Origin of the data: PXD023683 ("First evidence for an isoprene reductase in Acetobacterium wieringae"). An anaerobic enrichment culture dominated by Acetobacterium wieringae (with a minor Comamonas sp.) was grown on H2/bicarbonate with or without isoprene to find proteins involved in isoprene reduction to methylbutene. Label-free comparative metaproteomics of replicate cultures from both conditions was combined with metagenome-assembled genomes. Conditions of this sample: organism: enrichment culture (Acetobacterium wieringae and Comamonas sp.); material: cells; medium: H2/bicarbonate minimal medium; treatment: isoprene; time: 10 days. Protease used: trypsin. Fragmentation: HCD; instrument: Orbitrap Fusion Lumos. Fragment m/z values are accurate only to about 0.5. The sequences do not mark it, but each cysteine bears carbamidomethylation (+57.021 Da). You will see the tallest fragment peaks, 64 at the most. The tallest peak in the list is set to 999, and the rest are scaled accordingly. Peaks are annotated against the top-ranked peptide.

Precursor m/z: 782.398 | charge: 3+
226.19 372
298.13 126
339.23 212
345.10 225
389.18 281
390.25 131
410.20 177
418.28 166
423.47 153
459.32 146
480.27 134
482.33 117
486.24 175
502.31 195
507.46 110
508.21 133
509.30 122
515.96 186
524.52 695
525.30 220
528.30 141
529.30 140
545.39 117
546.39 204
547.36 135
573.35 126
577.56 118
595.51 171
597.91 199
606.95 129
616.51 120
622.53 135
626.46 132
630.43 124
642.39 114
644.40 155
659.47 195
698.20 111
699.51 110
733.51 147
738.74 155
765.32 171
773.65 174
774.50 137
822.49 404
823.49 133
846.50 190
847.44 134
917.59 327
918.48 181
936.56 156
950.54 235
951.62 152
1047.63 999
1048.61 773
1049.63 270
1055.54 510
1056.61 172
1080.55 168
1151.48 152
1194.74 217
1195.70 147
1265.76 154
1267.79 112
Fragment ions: 345.10 [b(3)], 418.28 [y(4)], 480.27 [a(4)], 508.21 [b(4)], 524.52 [y(9)²⁺], 546.39 [y(5)], 597.91 [y(10)²⁺], 659.47 [y(6)], 733.51 [b(6)], 822.49 [y(7)], 823.49 [y(7)+i], 846.50 [b(7)], 847.44 [b(7)+i], 917.59 [b(8)], 918.48 [b(8)+i], 950.54 [y(8)], 951.62 [y(8)+i], 1047.63 [y(9)], 1048.61 [y(9)+i], 1080.55 [b(9)], 1194.74 [y(10)], 1195.70 [y(10)+i], 1265.76 [y(11)]
Best match: TDQYPQLAYAFPQYIQGLTK (0.99)
Modified residues: none; Chemical formula: C110H161N25O32; Calculated mass: 2344.1739 Da; Explained intensity: 48%; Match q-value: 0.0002